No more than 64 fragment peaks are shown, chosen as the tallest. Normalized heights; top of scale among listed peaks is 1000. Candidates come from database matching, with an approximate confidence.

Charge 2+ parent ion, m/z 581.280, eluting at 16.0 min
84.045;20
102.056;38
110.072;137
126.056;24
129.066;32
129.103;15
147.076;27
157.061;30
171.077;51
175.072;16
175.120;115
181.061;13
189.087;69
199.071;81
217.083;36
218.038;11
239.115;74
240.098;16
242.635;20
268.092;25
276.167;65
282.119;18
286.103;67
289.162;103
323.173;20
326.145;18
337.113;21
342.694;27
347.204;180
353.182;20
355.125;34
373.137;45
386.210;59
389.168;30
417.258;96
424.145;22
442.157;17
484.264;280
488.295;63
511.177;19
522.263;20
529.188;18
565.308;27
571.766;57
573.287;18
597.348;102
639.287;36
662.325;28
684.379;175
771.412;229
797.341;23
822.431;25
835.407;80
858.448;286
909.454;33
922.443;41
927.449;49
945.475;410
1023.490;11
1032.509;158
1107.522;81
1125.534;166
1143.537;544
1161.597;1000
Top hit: ESSSSSLHATR
Estimated confidence: secure
Molecular formula: C45H76N16O20
Calculated monoisotopic mass: 1160.5422 Da
Share of listed intensity explained: 47%
Bond coverage: 10 of 10
What each peak is:
84.05: immonium E-H2O
102.06: a1
110.07: immonium H
147.08: int SS-CO
157.06: int SS-H2O
175.07: int SS
175.12: y1
189.09: a2
199.07: b2-H2O
217.08: b2
276.17: y2
286.10: b3-H2O
342.69: y6(2+)
347.20: y3
373.14: b4-H2O
386.21: y7(2+)
484.26: y4
597.35: y5
684.38: y6
771.41: y7
797.34: b8-H2O
858.45: y8
945.48: y9
1032.51: y10

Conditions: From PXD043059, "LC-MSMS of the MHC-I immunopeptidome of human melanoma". Species of origin: Homo sapiens. Enzyme: none (no digestion step). Instrument of acquisition: orbitrap.